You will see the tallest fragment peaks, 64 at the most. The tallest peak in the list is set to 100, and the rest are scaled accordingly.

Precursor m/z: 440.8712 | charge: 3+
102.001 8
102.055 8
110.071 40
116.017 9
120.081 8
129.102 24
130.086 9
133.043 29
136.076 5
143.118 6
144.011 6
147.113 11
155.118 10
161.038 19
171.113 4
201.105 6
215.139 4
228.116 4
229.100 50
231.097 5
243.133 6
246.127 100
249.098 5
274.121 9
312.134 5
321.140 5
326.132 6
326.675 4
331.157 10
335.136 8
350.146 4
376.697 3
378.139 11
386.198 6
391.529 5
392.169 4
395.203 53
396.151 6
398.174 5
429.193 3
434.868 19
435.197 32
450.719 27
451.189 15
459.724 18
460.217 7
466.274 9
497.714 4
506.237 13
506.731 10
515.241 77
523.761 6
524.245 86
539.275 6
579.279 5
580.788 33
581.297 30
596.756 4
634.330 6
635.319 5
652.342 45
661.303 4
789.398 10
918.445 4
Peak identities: 246.13: a2, 524.25: y8++, 515.24: y8-H2O++, 395.20: y6++, 652.34: y5, 110.07: H immonium, 580.79: y9++, 435.20: precursor-NH3+++, 581.30: y4, 133.04: a1, 450.72: y7-H2O++, 129.10: y1-H2O, 434.87: precursor-H2O+++, 459.72: y7++, 506.24: internal ADRY, 378.14: internal EEH-H2O, 147.11: y1, 789.40: y6, 274.12: b2, 130.09: y1-NH3, 466.27: y3, 335.14: b5++, 102.06: E immonium, 243.13: internal IE, 396.15: internal EEH, 634.33: y5-H2O, 386.20: y6-H2O++, 326.13: b5-H2O++, 136.08: Y immonium, 635.32: y5-NH3, 215.14: internal IE-CO, 918.45: y7, 326.68: y5++
Candidate: C(+57.02)IEEHADRYK 0.99
Modifications: carbamidomethylation on C1
Share of listed intensity explained: 76%
Cleavages seen: 8 of 9
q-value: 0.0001
Taxon: Homo sapiens
Order not fixed by the main ion series: R8-Y9

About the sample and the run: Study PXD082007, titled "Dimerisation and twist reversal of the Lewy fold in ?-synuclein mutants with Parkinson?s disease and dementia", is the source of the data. Species: Homo sapiens. Recorded for this sample: material: brain; extract: sarkosyl-insoluble fraction; method: label-free LC-MS/MS, Q Exactive Plus. The peptides come from proteins digested with trypsin. The technique used to fragment the peptides was HCD.